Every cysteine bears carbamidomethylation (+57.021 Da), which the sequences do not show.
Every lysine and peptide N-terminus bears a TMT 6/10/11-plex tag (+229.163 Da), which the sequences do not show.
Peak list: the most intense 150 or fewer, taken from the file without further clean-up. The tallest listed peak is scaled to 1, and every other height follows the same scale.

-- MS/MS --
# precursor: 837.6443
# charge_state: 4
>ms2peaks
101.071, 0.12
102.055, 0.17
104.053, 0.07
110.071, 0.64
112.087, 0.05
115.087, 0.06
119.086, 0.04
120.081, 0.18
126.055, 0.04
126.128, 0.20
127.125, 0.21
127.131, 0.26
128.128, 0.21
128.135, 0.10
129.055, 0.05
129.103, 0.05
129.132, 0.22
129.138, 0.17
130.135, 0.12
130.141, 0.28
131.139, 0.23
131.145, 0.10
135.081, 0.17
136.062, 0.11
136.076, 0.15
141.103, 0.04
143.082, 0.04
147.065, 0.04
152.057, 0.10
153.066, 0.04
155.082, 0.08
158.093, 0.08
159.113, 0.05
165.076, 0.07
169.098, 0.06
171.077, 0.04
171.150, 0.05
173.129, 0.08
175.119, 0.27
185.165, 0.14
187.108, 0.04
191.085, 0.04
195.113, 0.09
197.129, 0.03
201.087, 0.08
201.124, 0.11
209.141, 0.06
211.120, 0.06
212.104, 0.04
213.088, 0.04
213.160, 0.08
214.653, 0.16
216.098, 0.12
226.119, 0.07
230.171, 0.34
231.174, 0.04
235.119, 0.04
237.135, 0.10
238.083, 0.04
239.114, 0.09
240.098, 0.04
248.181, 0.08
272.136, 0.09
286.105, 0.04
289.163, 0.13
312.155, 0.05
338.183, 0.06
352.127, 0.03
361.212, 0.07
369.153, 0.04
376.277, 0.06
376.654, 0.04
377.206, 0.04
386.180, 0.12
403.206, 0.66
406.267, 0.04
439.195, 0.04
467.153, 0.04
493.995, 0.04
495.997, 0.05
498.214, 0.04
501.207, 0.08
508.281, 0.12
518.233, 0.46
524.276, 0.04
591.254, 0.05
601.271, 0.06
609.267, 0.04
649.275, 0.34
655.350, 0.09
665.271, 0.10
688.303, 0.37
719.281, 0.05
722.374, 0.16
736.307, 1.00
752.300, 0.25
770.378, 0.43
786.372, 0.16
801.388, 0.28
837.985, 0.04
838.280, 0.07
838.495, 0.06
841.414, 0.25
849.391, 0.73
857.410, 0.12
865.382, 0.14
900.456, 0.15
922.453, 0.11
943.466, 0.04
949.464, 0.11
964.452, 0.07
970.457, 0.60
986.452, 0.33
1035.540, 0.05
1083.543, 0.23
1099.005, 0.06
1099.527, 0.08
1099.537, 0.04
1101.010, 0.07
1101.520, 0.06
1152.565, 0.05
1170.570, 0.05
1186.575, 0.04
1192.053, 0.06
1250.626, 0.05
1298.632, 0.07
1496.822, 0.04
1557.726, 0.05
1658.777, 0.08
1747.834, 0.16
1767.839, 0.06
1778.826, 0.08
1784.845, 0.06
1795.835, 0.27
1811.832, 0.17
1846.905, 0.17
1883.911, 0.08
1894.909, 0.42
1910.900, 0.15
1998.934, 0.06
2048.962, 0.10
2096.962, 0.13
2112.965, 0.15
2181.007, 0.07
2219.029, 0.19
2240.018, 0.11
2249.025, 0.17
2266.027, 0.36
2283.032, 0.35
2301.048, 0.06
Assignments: 175.12 y(1) +R; 289.16 y(2) +N; 403.21 y(3) +N; 518.23 y(4) +D; 649.28 y(5) +M; 736.31 y(6) +S; 849.39 y(7) +L; 361.21 b(1) +M; 508.28 b(2) +F; 655.35 b(3) +F; 770.38 b(4) +D; 841.41 b(5) +A; 970.46 b(6) +E; 1083.54 b(7) +L; 1170.57 b(8) +S; 1298.63 b(9) +Q; 1811.83 b(13); 1910.90 b(14) +V; 2112.97 b(16) +SD; 2301.05 b(18) +TS; 158.09 y(1)-NH3; 272.14 y(2)-NH3; 386.18 y(3)-NH3; 501.21 y(4)-NH3; 719.28 y(6)-NH3; 1152.57 b(8)-H2O; 1747.83 b(13)-CH4SO; 1846.91 b(14)-CH4SO; 2048.96 b(16)-CH4SO; 1099.01 b(17)-NH3^2+; 2283.03 b(18)-H2O; 1192.05 b(19)-NH3^2+; 159.11 int VS-CO; 169.10 int VS-H2O; 173.13 int LS-CO; 185.17 int VL-CO; 187.11 int VS; 201.09 int AE; 201.12 int LS; 209.14 int HV-CO; 211.12 int TH-CO; 213.16 int VL; 216.10 int SQ; 237.14 int HV; 239.11 int TH; 338.18 int THV; 439.20 int HVSD; 101.07 Imm-Q; 102.06 Imm-E; 104.05 Imm-M; 110.07 Imm-H; 112.09 Imm-R-NH3; 120.08 Imm-F; 230.17 whole tag; 126.13 tag reporter; 127.13 tag reporter; 127.13 tag reporter; 128.13 tag reporter; 128.14 tag reporter; 129.13 tag reporter; 129.14 tag reporter; 130.14 tag reporter; 130.14 tag reporter; 131.14 tag reporter; 131.15 tag reporter; 231.17 whole tag isotope
Proposed sequence: MFFDAELSQM[+15.9949]QTHVSDTSVVLSMDNNR
How sure: 65%
Not ruled out: MFFDAELSQMQTHVSDTSVVLSM[+15.9949]DNNR (35%)
Protein match: Keratin, type II cytoskeletal 5 (KRT5, P13647)
Protein positions: 305-331
Protein's organism: Homo sapiens

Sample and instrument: Biological source: Homo sapiens. The sample: strain: iPSC line with NKX2-1 GFP and SFTPC tdTomato reporters; material: iPSC-derived alveolar epithelial type 2 cells; genotype: doxycycline-inducible KRAS G12D in AAVS1; extract: phosphopeptide enrichment; tmt mix: doxycycline vs vehicle. Protease used: trypsin. Tandem mass spectra were obtained on Q Exactive HF-X. Fragments with a clear isotope pattern were recalculated as singly charged ions.